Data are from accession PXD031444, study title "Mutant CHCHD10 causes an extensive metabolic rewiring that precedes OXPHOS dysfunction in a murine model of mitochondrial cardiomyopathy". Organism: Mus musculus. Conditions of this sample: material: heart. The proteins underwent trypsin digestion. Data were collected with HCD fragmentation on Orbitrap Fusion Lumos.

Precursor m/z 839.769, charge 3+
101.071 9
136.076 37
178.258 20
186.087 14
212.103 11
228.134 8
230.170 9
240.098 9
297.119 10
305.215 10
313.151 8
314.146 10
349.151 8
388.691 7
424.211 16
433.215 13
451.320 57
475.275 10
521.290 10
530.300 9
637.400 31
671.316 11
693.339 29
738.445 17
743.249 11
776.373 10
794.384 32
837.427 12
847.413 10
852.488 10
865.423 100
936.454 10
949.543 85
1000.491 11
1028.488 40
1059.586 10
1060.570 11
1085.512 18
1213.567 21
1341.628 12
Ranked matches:
#1 (tmtpro)-SEGDTAYGQQVQPNTWK(tmtpro) | firm
PTMs: a TMTpro tag on the N-terminus and a TMTpro tag on K17
Formula: C98[13C]14H171N25[15N]4O36
Theoretical neutral mass: 2516.2793 Da
Share of listed intensity explained: 85%
Cleavages seen: 13 of 16
Protein's organism: Mus musculus
Precursor neutral mass: 2516.285 Da
Stretches of unproven order: S1-E2, G3-D4, V11-Q12
Matched peaks: imm(Q) at 101.071, imm(Y) at 136.076, internal-GQ at 186.087, internal-PN at 212.103, internal-QV at 228.134, tag ion at 305.215, internal-PNT at 313.151, internal-GQQ at 314.146, internal-YGQ at 349.151, y1 at 451.320, y5²⁺ at 475.275, b2 at 521.290, y6-H2O²⁺ at 530.300, y2 at 637.400, b4 at 693.339, y3 at 738.445, b5-H2O at 776.373, b5 at 794.384, a6 at 837.427, b6-H2O at 847.413, y4 at 852.488, b6 at 865.423, y5 at 949.543, a7 at 1000.491, b7 at 1028.488, y6-H2O at 1059.586, y6-NH3 at 1060.570, b8 at 1085.512, b9 at 1213.567, b10 at 1341.628